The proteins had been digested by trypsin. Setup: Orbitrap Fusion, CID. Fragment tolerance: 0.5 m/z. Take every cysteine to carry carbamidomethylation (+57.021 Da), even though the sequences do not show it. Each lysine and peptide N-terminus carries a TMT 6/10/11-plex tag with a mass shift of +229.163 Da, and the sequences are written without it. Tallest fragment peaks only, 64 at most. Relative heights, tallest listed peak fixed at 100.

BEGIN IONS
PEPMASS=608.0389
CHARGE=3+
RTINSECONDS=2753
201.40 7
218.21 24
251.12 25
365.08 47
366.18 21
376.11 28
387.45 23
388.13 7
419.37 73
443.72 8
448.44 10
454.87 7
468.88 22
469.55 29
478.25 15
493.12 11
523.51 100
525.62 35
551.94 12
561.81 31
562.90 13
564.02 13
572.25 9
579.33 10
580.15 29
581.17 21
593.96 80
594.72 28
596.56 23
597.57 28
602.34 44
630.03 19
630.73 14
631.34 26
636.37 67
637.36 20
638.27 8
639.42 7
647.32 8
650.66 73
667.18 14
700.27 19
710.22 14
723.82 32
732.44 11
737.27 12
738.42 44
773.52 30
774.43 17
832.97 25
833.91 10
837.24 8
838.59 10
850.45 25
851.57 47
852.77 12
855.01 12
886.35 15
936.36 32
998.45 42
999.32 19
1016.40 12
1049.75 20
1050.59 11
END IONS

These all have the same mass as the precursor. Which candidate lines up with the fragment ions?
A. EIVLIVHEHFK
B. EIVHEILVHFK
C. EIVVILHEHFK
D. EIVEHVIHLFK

EIVEHVIHLFK, candidate D. Matched b and y ions stand at 5 for A, 8 for B, 5 for C and 20 for D.

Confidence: firm
Fragment ions: 376.11 -> y1, 387.45 -> y4++, 419.37 -> b5++, 443.72 -> y5++, 468.88 -> b6++, 523.51 -> y2, 525.62 -> b7++, 561.81 -> y7++, 593.96 -> b8++, 602.34 -> p-H2O+++, 636.37 -> y3, 637.36 -> y3 iso1, 650.66 -> b9++, 700.27 -> b4, 723.82 -> b10++, 732.44 -> y10++, 773.52 -> y4, 774.43 -> y4 iso1, 837.24 -> b5, 886.35 -> y5, 936.36 -> b6, 1049.75 -> b7, 1050.59 -> b7 iso1